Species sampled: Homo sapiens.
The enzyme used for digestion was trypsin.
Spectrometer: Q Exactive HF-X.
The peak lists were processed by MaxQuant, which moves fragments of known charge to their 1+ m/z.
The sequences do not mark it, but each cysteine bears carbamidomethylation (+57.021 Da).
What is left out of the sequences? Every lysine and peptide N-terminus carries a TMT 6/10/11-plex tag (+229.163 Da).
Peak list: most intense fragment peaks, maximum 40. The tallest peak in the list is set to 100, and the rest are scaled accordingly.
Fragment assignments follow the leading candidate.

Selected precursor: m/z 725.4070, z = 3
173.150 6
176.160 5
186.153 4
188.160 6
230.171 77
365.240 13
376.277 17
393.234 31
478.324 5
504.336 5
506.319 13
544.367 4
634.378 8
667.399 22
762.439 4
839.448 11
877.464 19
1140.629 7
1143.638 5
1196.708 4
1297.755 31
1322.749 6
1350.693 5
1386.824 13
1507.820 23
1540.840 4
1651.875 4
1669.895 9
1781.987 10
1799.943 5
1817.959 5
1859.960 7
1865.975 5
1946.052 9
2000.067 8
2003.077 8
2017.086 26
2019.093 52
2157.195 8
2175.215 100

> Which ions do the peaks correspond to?
230.171 is intact tag | 393.234 is b1 | 1297.755 is y7 | 1507.820 is b9 | 667.399 is y3 | 877.464 is b5 | 376.277 is y1 | 506.319 is b2 | 365.240 is a1 | 839.448 is y5 | 1781.987 is y11 | 634.378 is b3 | 504.336 is y2 | 478.324 is a2 | 1651.875 is y10-NH3 | 1540.840 is y9 | 1196.708 is y6 | 762.439 is b4

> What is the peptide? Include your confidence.
  YIQQDTKGDYQK | 99%

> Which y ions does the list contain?
y1, y2, y3, y5, y6, y7, y9 and y11.

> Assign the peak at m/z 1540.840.
Identity of m/z 1540.840: y9 - the last 9 residues (QDTKGDYQK), charge 1+.